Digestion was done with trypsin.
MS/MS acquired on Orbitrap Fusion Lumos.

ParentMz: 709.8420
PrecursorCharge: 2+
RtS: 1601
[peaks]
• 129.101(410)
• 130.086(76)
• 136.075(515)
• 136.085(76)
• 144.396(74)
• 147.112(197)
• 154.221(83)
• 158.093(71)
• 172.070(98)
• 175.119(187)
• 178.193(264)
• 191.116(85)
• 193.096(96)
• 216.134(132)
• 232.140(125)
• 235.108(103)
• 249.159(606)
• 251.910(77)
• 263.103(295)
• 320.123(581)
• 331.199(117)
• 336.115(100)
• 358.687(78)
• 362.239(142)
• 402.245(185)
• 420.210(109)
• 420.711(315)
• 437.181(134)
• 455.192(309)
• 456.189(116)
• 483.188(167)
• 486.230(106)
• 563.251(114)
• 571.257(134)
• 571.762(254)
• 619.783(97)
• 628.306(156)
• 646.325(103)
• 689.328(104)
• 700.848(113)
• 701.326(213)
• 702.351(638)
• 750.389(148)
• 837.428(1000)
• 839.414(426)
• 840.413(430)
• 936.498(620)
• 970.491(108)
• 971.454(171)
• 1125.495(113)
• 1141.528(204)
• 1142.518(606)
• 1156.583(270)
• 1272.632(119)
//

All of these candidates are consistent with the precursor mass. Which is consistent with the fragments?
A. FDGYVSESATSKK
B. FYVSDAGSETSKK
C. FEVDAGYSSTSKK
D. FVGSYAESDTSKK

(A)

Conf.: near certain
Ion assignments: y1 = 147.112, y3 = 362.239, y7 = 750.389, y8 = 837.428, y9 = 936.498, y11 = 1156.583, b2 = 263.103, b3 = 320.123, b4 = 483.188, y1-H2O = 129.101, y1-NH3 = 130.086, a2 = 235.108, a4 = 455.192, precursor-NH3++ = 701.326, internal DGY = 336.115, imm Y = 136.075